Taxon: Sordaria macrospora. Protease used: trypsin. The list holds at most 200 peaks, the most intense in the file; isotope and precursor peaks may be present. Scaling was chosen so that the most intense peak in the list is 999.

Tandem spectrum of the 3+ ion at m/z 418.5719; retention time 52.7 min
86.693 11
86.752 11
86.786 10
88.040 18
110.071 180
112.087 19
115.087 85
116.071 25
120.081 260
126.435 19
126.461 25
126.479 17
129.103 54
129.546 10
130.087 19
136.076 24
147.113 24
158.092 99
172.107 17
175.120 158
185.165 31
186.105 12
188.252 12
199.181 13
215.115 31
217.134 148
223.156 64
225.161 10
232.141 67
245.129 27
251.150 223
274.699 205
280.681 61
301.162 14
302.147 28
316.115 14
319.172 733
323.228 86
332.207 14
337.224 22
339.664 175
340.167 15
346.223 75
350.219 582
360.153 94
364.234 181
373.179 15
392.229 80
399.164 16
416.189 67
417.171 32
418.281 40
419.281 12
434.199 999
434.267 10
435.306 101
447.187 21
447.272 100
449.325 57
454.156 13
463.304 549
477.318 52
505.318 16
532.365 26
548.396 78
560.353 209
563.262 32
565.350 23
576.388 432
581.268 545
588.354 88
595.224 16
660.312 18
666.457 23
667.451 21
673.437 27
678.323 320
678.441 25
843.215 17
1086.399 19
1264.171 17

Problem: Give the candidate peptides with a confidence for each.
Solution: VLHLIPFDSGR
Probability: 99%
Runners-up: -

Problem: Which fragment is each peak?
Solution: 88.040 is immonium D, 110.071 is immonium H, 112.087 is immonium R-NH3, 120.081 is immonium F, 158.092 is y1-NH3, 175.120 is y1, 185.165 is a2, 215.115 is y2-NH3, 217.134 is internal PF-CO, 223.156 is internal LH-CO, 232.141 is y2, 245.129 is internal PF, 251.150 is internal LH, 301.162 is y3-H2O, 302.147 is y3-NH3, 319.172 is y3, 332.207 is b3-H2O, 337.224 is b6++, 339.664 is y6++, 340.167 is y6++ isotope, 350.219 is b3, 360.153 is internal PFD, 364.234 is internal LHL, 416.189 is y4-H2O, 434.199 is y4, 435.306 is a4, 447.187 is internal PFDS, 463.304 is b4, 477.318 is internal LHLI, 548.396 is a5, 563.262 is y5-H2O, 576.388 is b5, 581.268 is y5, 660.312 is y6-H2O, 673.437 is b6, 678.323 is y6

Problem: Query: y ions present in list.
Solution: y1, y2, y3, y4, y5 and y6.